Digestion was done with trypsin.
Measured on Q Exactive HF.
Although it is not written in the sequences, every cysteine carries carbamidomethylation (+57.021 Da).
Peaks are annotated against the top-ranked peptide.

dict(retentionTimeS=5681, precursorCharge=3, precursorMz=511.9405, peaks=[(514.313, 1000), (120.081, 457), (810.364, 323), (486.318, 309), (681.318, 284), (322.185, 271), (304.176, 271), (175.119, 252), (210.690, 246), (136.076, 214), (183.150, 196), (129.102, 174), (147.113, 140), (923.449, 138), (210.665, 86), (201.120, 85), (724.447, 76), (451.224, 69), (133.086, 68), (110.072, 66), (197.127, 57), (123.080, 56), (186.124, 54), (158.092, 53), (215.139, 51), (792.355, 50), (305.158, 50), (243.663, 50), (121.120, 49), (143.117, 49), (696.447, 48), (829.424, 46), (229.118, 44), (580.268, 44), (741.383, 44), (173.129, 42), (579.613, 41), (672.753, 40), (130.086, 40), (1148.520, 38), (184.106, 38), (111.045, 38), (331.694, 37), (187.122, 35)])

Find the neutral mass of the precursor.
1532.800 Da [(m/z − 1.00728) × 3].

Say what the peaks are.
175.119: y1 +R | 322.185: y2 +F | 451.224: y3 +E | 580.268: y4 +E | 681.318: y5 +T | 810.364: y6 +E | 923.449: y7 +I | 304.176: b2 +RF | 201.120: b3²⁺ +P | 514.313: b4 +L | 724.447: b6 +PI | 158.092: y1-NH3 | 305.158: y2-NH3 | 792.355: y6-H2O | 486.318: a4 | 696.447: a6 | 120.081: F immonium

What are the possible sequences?
1. RFPLPIETEEFR (confidence 99%)

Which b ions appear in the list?
b2, b3, b4 and b6.

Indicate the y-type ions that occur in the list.
y1, y2, y3, y4, y5, y6 and y7.

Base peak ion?
The annotation at m/z 514.313 is b4, which stands for the first 4 residues (RFPL), charge 1+.